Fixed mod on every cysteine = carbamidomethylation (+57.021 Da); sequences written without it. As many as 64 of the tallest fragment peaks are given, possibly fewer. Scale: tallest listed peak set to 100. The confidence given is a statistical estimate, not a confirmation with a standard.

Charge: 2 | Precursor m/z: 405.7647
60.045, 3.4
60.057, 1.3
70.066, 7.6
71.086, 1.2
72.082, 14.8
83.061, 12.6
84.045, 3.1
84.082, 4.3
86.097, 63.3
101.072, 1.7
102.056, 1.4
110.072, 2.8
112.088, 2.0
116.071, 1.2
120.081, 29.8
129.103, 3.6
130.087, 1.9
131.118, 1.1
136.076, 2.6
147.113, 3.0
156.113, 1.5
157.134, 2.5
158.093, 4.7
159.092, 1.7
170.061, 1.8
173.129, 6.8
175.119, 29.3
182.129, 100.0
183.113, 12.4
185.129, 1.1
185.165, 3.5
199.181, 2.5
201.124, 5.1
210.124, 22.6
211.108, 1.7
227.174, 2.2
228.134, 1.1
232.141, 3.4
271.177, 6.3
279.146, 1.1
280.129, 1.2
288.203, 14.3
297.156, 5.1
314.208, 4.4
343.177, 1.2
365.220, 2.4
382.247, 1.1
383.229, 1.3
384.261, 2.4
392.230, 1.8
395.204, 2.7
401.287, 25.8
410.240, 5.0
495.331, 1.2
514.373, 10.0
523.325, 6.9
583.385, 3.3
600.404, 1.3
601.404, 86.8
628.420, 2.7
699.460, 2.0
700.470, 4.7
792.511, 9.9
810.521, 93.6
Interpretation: no peptide assigned

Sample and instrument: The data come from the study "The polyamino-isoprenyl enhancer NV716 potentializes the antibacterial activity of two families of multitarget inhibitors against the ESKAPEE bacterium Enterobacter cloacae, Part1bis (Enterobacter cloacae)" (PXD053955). Origin (species): Enterobacter cloacae. Recorded for this sample: strain: ATCC 23355; material: cell lysate; extract: streptavidin enrichment of click-labelled proteins. The proteins had been digested by trypsin. The spectra were recorded on Q Exactive Plus. Peaks come from MaxQuant's processed lists, in which most multiply charged fragments are given as 1+.